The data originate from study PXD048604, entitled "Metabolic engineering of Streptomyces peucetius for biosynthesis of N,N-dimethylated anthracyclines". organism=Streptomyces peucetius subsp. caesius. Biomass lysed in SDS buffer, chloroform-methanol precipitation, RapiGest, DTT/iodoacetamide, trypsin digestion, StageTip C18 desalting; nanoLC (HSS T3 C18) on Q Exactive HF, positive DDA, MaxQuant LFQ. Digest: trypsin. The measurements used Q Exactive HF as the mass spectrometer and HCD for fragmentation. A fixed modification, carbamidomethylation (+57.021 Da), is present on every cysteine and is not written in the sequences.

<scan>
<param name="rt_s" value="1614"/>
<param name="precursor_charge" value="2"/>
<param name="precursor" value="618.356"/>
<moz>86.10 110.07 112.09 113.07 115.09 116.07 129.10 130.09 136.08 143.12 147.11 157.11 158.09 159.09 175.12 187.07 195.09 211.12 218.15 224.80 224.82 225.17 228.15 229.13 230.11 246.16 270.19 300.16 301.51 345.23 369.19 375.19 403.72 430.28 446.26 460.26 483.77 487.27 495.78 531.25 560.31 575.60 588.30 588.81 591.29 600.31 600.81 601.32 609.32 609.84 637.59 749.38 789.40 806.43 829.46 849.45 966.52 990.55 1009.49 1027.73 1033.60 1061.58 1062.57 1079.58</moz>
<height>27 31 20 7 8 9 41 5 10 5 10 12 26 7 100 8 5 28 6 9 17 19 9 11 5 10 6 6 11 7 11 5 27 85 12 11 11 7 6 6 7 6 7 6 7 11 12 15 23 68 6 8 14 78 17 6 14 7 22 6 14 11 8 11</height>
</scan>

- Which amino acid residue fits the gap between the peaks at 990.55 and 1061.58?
  A residue mass of 71.04, that of alanine (A), matches the observed gap of 71.03.

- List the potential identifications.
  {"RLHGLNDIAAR": "99%"}

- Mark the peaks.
  86.10: immonium L/I
110.07: immonium H
112.09: immonium R-NH3
157.11: y1-H2O
158.09: y1-NH3
175.12: y1
195.09: int HG
228.15: y2-H2O
229.13: y2-NH3
246.16: y2
270.19: b2
300.16: y3-NH3
403.72: b7++
430.28: y4
446.26: b4-H2O
460.26: b8++
483.77: y9++
487.27: b9-NH3++
495.78: b9++
609.84: prec-NH3++
789.40: b7-NH3
806.43: b7
829.46: y8
966.52: y9
990.55: b9
1033.60: a10
1061.58: b10
1062.57: y10-NH3
1079.58: y10